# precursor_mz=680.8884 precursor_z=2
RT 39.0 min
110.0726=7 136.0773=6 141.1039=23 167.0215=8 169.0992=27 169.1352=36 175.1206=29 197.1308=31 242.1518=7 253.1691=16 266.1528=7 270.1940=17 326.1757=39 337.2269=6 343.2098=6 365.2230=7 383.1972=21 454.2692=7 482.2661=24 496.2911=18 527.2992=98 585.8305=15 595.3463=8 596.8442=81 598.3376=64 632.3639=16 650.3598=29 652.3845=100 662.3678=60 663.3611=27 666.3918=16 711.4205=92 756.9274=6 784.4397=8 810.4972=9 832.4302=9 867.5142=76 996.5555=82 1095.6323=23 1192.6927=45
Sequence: PAPVEGVLAPSPAR (confident)
Formula: C61H101N17O18
Calculated monoisotopic mass: 1359.7510 Da
Precursor mass error: +8.2 ppm
Matched intensity: 72%
Taxon: Homo sapiens
Precursor neutral mass: 1359.762 Da
Stretches of unproven order: P10-S11, P12-A13
Fragment assignments: a(2) (141.1039); b(2) (169.0992); int. PV-28 (169.1352); y(1) (175.1206); int. PV (197.1308); b(3) (266.1528); int. PVE (326.1757); a(4) (337.2269); y(3) (343.2098); b(4) (365.2230); int. PVEG (383.1972); int. PVEGV (482.2661); y(5) (527.2992); y(12)(2+) (596.8442); y(6) (598.3376); y(13)(2+) (632.3639); b(7) (650.3598); y(7) (711.4205); y(8) (810.4972); y(9) (867.5142); y(10) (996.5555); y(11) (1095.6323); y(12) (1192.6927)

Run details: The sample was taken from Homo sapiens. Fragmentation mode: HCD.